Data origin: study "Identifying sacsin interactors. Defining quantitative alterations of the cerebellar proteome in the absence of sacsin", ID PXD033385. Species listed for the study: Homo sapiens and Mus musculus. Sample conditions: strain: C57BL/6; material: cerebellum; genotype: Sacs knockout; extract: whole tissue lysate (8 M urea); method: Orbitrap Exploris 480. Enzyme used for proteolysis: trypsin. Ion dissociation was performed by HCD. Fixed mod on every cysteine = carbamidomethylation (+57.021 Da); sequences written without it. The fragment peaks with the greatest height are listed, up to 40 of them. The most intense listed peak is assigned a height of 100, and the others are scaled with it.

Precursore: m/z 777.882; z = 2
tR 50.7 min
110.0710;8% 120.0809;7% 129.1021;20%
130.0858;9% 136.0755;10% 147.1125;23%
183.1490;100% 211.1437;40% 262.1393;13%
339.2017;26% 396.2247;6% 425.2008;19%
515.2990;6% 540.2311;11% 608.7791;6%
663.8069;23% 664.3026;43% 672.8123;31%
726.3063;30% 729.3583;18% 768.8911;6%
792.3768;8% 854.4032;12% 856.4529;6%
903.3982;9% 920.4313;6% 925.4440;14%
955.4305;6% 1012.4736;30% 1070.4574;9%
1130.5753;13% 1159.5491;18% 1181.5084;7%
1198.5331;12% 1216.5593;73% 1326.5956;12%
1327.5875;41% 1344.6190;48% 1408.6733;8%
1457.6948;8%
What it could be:
1. PIQGFSAKWDYDK	confident
Backbone bonds with an ion: 12 of 12; Protein: Cytochrome c oxidase subunit 4 isoform 1, mitochondrial (Cox4i1, P19783); Taxon: Mus musculus; Observed mass: 1553.749 Da; Specificity: one end was not made by the enzyme; Stretches of unproven order: none
Peak labels: {"y1": 147.1125, "y2": 262.1393, "y3": 425.2008, "y4": 540.2311, "y5": 726.3063, "y6": 854.4032, "y7": 925.4440, "y8": 1012.4736, "y9": 1159.5491, "y10": 1216.5593, "y10++": 608.7791, "y11": 1344.6190, "y11++": 672.8123, "y12": 1457.6948, "y12++": 729.3583, "b2": 211.1437, "b3": 339.2017, "b4": 396.2247, "b10": 1130.5753, "b12": 1408.6733, "y1-H2O": 129.1021, "y1-NH3": 130.0858, "y10-H2O": 1198.5331, "y11-H2O": 1326.5956, "y11-NH3": 1327.5875, "y11-H2O++": 663.8069, "y11-NH3++": 664.3026, "a2": 183.1490, "immonium F": 120.0809, "immonium Y": 136.0755}